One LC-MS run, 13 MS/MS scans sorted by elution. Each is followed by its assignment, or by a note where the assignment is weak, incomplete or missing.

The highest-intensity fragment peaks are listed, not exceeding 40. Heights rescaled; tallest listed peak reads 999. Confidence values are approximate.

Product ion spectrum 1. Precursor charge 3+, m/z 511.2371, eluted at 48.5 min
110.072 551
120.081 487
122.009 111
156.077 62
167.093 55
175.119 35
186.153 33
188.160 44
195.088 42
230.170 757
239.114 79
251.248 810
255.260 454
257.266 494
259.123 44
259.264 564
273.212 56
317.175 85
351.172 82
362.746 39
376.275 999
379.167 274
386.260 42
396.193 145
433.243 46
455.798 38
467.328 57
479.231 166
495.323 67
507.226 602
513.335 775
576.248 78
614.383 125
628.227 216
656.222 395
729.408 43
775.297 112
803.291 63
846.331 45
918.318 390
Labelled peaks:
376.275 → y1
513.335 → y2
614.383 → y3
729.408 → y4
379.167 → b1
507.226 → b2
656.222 → b3
803.291 → b4
918.318 → b5
495.323 → y2-18
351.172 → a1
479.231 → a2
628.227 → a3
775.297 → a4
239.114 → internal-TH
110.072 → Imm-H
120.081 → Imm-F
230.170 → intact tag
Call: [+229.1629]-C[+45.9877]QC[+45.9877]FDTHK[+229.1629], 0.90

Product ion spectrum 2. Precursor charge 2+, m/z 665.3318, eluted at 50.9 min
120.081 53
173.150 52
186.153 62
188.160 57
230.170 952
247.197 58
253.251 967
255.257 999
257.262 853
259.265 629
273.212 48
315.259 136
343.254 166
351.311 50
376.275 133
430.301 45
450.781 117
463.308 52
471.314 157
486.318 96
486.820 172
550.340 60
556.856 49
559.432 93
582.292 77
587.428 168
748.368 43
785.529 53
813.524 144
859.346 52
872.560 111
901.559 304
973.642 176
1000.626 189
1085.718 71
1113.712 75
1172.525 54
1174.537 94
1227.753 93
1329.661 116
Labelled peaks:
376.275 → y1
582.292 → y3
859.346 → y5
343.254 → b1
471.314 → b2
748.368 → b4
315.259 → a1
1329.661 → parent
230.170 → intact tag
Call: [+229.1629]-LQC[+45.9877]QGC[+45.9877]K[+229.1629], 0.90

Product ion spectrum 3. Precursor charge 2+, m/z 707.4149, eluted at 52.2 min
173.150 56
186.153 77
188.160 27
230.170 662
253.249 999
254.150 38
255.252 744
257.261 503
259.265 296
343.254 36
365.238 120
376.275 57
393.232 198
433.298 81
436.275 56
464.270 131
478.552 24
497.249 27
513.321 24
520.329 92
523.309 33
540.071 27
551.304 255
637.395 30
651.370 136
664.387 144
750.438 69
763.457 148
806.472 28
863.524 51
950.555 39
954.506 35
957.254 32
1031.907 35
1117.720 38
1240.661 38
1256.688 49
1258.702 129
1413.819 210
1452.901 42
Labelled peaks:
376.275 → y1
433.298 → y2
520.329 → y3
651.370 → y4
750.438 → y5
863.524 → y6
950.555 → y7
393.232 → b1
464.270 → b2
551.304 → b3
664.387 → b4
763.457 → b5
365.238 → a1
436.275 → a2
523.309 → a3
1413.819 → parent
230.170 → intact tag
Call: (+229.16)-YASLVMSGK(+229.16), 0.99

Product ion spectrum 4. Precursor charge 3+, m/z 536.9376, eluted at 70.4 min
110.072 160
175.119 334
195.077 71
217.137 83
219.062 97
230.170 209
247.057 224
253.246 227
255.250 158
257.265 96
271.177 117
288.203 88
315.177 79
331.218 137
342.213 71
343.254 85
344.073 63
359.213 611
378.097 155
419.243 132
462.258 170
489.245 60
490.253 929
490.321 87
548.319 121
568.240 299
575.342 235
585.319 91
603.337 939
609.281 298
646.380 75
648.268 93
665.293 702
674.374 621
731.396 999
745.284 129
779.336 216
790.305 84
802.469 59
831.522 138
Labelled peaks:
175.119 → y1
288.203 → y2
419.243 → y3
568.240 → y4
665.293 → y5
779.336 → y6
359.213 → b1
490.253 → b2
603.337 → b3
674.374 → b4
731.396 → b5
271.177 → y2-17
648.268 → y5-17
331.218 → a1
462.258 → a2
575.342 → a3
646.380 → a4
219.062 → internal-PC[+45.9877]-28
247.057 → internal-PC[+45.9877]
378.097 → internal-PC[+45.9877]M
230.170 → intact tag
Call: [+229.1629]-EMLAGVNPC[+45.9877]MIR, 0.90

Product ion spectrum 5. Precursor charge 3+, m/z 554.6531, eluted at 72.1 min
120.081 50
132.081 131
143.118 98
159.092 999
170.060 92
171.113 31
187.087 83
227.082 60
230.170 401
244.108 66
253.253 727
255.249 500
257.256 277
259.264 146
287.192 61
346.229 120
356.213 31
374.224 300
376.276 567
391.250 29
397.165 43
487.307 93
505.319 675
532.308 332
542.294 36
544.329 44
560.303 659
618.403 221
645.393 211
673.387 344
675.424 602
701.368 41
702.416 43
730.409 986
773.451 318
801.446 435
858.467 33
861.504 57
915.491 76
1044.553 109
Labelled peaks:
376.276 → y1
505.319 → y2
618.403 → y3
675.424 → y4
861.504 → y5
287.192 → b1
374.224 → b2
560.303 → b3
673.387 → b4
730.409 → b5
801.446 → b6
1044.553 → b8
487.307 → y2-18
356.213 → b2-18
542.294 → b3-18
346.229 → a2
532.308 → a3
645.393 → a4
702.416 → a5
773.451 → a6
143.118 → internal-LG-28
171.113 → internal-LG
244.108 → internal-WG
159.092 → Imm-W
230.170 → intact tag
Call: (+229.16)-GSWLGAWGLEK(+229.16), 0.99

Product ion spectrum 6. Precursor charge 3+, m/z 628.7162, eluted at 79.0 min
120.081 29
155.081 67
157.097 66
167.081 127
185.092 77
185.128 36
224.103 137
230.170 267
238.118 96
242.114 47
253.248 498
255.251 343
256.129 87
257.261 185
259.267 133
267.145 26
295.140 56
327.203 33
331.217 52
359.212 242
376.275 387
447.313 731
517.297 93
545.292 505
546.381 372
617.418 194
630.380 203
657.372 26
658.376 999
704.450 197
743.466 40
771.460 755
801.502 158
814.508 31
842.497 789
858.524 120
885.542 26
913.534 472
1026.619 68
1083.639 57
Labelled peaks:
376.275 → y1
447.313 → y2
546.381 → y3
617.418 → y4
704.450 → y5
801.502 → y6
858.524 → y7
359.212 → b1
545.292 → b2
658.376 → b3
771.460 → b4
842.497 → b5
913.534 → b6
1026.619 → b7
1083.639 → b8
331.217 → a1
517.297 → a2
630.380 → a3
743.466 → a4
885.542 → a6
155.081 → internal-GP
157.097 → internal-PS-28
167.081 → internal-PS-18
185.092 → internal-PS
185.128 → internal-IA
224.103 → internal-GPS-18
238.118 → internal-PSA-18
242.114 → internal-GPS
256.129 → internal-PSA
230.170 → intact tag
Call: (+229.16)-EWIIAALGPSAVAK(+229.16), 0.99

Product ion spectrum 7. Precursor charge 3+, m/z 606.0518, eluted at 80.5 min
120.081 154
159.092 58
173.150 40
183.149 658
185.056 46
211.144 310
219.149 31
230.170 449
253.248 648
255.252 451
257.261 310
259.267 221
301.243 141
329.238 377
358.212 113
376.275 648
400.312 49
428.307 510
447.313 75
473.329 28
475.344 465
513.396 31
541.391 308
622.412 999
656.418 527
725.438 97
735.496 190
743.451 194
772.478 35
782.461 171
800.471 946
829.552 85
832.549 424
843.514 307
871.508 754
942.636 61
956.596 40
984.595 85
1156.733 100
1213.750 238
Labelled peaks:
376.275 → y1
475.344 → y2
622.412 → y3
735.496 → y4
832.549 → y5
329.238 → b1
428.307 → b2
541.391 → b3
656.418 → b4
743.451 → b5
800.471 → b6
871.508 → b7
984.595 → b8
725.438 → b5-18
782.461 → b6-18
301.243 → a1
400.312 → a2
513.396 → a3
772.478 → a6
843.514 → a7
956.596 → a8
183.149 → internal-IP-28
211.144 → internal-IP
358.212 → internal-PIF
120.081 → Imm-F
230.170 → intact tag
Call: (+229.16)-VVIDSGAIPIFVK(+229.16), 0.99

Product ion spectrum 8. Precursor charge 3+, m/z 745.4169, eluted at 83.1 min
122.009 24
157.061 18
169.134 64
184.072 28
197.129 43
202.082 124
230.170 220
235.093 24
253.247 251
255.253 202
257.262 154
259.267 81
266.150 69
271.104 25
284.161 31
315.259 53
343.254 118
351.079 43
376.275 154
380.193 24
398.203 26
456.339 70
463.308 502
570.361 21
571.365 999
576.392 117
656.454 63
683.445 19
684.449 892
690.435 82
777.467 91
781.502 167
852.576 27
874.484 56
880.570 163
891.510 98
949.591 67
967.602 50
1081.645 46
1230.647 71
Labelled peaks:
376.275 → y1
463.308 → y2
576.392 → y3
690.435 → y4
777.467 → y5
891.510 → y6
343.254 → b1
456.339 → b2
571.365 → b3
684.449 → b4
781.502 → b5
880.570 → b6
967.602 → b7
1081.645 → b8
1230.647 → b9
874.484 → y6-17
949.591 → b7-18
315.259 → a1
656.454 → a4
852.576 → a6
169.134 → internal-PV-28
184.072 → internal-SN-18
197.129 → internal-PV
202.082 → internal-SN
266.150 → internal-PVS-18
284.161 → internal-PVS
351.079 → internal-SNC[+45.9877]
398.203 → internal-PVSN
230.170 → intact tag
Call: [+229.1629]-LIDIPVSNC[+45.9877]LNSNISK[+229.1629], 0.90

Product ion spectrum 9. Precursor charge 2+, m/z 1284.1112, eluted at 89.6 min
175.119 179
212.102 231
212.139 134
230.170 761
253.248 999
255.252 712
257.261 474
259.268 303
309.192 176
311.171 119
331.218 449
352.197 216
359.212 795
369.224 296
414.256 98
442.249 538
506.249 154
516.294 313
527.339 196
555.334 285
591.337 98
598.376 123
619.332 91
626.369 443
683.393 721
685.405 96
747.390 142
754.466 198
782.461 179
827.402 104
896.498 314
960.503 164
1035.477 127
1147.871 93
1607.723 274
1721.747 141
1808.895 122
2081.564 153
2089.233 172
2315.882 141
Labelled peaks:
175.119 → y1
369.224 → y3
516.294 → y4
1035.477 → y8
1607.723 → y13
359.212 → b1
506.249 → b2
619.332 → b3
747.390 → b5
960.503 → b7
352.197 → y3-17
442.249 → b2-64
555.334 → b3-64
626.369 → b4-64
683.393 → b5-64
782.461 → b6-64
896.498 → b7-64
331.218 → a1
591.337 → a3
311.171 → internal-VNP
230.170 → intact tag
Call: [+229.1629]-EM[+15.9949]LAGVNPNVIC[+45.9877]C[+45.9877]LQEFPPR, 0.90

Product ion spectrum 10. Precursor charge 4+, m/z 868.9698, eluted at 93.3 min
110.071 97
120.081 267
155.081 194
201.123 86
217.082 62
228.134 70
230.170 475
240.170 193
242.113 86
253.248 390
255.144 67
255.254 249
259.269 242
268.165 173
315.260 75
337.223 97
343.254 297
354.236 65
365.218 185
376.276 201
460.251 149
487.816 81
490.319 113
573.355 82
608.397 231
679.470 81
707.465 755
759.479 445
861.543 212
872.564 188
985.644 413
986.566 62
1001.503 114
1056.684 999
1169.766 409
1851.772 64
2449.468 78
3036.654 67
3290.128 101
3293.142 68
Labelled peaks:
376.276 → y1
490.319 → y2
343.254 → b1
608.397 → b4
707.465 → b5
861.543 → b7
573.355 → y3-64
315.260 → a1
679.470 → a5
268.165 → internal-PAV
365.218 → internal-PPAV
120.081 → Imm-F
230.170 → intact tag
Call: (+229.16)-IPPAVPGIMFLSGGQSEVEATLNLNAM(+15.99)NK(+229.16), 0.35; or (+229.16)-IPPAVPGIM(+15.99)FLSGGQSEVEATLNLNAMNK(+229.16), 0.25
The site of the modification is ambiguous.

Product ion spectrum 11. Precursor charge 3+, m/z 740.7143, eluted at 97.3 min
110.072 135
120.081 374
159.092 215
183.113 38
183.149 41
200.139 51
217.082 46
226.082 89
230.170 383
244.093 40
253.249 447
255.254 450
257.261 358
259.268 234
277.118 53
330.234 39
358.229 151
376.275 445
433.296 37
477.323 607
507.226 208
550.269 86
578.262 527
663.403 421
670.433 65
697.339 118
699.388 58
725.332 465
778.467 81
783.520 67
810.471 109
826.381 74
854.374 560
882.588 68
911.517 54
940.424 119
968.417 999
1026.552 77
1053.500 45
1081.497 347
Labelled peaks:
376.275 → y1
477.323 → y2
663.403 → y3
810.471 → y4
911.517 → y5
1026.552 → y6
358.229 → b1
507.226 → b2
578.262 → b3
725.332 → b4
854.374 → b5
968.417 → b6
1081.497 → b7
330.234 → a1
550.269 → a3
697.339 → a4
826.381 → a5
940.424 → a6
1053.500 → a7
217.082 → internal-DT
226.082 → internal-EN-18
244.093 → internal-EN
277.118 → internal-FE
120.081 → Imm-F
159.092 → Imm-W
230.170 → intact tag
Call: [+229.1629]-QC[+45.9877]AFENLLDTFWTK[+229.1629], 0.90

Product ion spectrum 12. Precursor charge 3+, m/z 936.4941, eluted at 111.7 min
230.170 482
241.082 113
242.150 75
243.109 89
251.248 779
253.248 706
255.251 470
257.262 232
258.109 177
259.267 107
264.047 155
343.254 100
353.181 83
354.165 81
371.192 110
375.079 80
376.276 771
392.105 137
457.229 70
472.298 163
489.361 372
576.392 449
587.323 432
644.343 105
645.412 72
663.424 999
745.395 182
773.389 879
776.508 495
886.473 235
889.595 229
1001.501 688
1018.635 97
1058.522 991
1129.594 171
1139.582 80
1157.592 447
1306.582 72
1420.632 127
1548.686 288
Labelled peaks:
376.276 → y1
489.361 → y2
576.392 → y3
663.424 → y4
776.508 → y5
889.595 → y6
1018.635 → y7
343.254 → b1
472.298 → b2
587.323 → b3
644.343 → b4
773.389 → b5
886.473 → b6
1001.501 → b7
1058.522 → b8
1157.592 → b9
1306.582 → b10
1420.632 → b11
1548.686 → b12
645.412 → y4-18
1139.582 → b9-18
745.395 → a5
1129.594 → a9
242.150 → internal-QL
243.109 → internal-NQ
258.109 → internal-QE
264.047 → internal-C[+45.9877]N
353.181 → internal-LQE-18
371.192 → internal-LQE
392.105 → internal-C[+45.9877]NQ
230.170 → intact tag
Call: [+229.1629]-LEDGELDGVC[+45.9877]NQLQELISSLK[+229.1629], 0.90

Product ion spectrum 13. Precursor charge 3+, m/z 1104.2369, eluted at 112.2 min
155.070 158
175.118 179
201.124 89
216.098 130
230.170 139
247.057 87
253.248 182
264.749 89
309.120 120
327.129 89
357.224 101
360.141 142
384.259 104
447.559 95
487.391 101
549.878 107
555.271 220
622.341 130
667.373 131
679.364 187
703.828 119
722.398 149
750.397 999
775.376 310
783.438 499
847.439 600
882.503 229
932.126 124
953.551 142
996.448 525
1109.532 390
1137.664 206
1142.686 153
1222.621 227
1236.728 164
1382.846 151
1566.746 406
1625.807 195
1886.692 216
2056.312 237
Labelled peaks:
175.118 → y1
622.341 → b4
679.364 → b5
750.397 → b6
996.448 → b8
1109.532 → b9
1222.621 → b10
1566.746 → b13
357.224 → y3-64
783.438 → y7-64
882.503 → y8-64
1137.664 → y11-64
1236.728 → y12-64
722.398 → a6
201.124 → internal-SI
216.098 → internal-NT
247.057 → internal-PC[+45.9877]
360.141 → internal-PC[+45.9877]L
230.170 → intact tag
Call: [+229.1629]-GTSFGAPC[+45.9877]LLENTLAEMVIAAVPSIEM[+15.9949]VR, 0.90

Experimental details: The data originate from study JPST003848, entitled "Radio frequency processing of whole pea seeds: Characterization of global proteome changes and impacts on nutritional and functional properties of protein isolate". Organism of origin: Lathyrus oleraceus subsp. oleraceus. Recorded for this sample: material: seed protein isolate. The proteins had been digested by trypsin. The measurements were made on Q Exactive.